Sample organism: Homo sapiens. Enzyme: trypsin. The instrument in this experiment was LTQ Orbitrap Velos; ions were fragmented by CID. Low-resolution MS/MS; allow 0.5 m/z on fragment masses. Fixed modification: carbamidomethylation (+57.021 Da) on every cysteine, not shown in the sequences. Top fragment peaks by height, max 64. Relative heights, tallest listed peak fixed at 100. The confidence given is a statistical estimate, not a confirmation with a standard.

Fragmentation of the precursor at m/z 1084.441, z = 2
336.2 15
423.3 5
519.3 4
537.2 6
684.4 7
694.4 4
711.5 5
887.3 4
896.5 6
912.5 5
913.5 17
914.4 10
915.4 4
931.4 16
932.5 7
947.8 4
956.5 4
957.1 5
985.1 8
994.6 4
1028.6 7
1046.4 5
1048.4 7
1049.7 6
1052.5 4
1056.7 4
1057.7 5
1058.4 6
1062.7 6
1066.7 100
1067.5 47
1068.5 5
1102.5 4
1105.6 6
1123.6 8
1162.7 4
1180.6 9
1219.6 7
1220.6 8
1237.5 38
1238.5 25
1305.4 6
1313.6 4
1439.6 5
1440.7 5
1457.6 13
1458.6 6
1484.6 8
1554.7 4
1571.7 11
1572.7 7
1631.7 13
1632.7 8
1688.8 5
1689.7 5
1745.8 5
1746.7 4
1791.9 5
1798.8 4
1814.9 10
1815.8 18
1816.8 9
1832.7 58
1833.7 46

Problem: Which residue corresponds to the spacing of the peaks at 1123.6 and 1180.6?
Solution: Taking the difference yields 57.0, in agreement with glycine (G), residue mass 57.0.

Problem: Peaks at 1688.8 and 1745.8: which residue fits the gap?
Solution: A residue mass of 57.0, that of glycine (G), matches the observed gap of 57.0.

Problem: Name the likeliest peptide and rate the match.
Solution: GFGDGYNGYGGGPGGGNFGGSPGY
Confidence: firm, 99%

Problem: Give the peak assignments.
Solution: 1066.7: y12; 1832.7: b21; 1067.5: y12 iso1; 1833.7: b21 iso1; 1237.5: y15; 1815.8: b21-NH3; 913.5: b9-H2O; 931.4: b9; 336.2: y3; 1631.7: b18; 1457.6: y17; 1571.7: y18; 1816.8: b21-NH3 iso1; 1180.6: y14; 1123.6: y13; 1484.6: b17; 1632.7: b18 iso1; 1220.6: y15-NH3; 1219.6: y15-H2O; 1572.7: y18 iso1; 932.5: b9 iso1; 684.4: y7; 1105.6: y13-H2O; 1458.6: y17 iso1; 537.2: y6; 1745.8: b20; 1439.6: y17-H2O; 912.5: y10; 1688.8: b19; 1689.7: b19 iso1; 423.3: y4; 694.4: b7-NH3; 1102.5: b12; 1162.7: y14-H2O; 1746.7: b20 iso1; 1313.6: b15; 1554.7: y18-NH3; 519.3: y6-H2O

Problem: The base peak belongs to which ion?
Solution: The m/z 1066.7 peak is y12, meaning the last 12 residues (PGGGNFGGSPGY), charge 1+.

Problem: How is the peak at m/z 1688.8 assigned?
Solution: The ion at m/z 1688.8 is b19, corresponding to the first 19 residues (GFGDGYNGYGGGPGGGNFG), charge 1+.

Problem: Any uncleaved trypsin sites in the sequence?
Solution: No, none.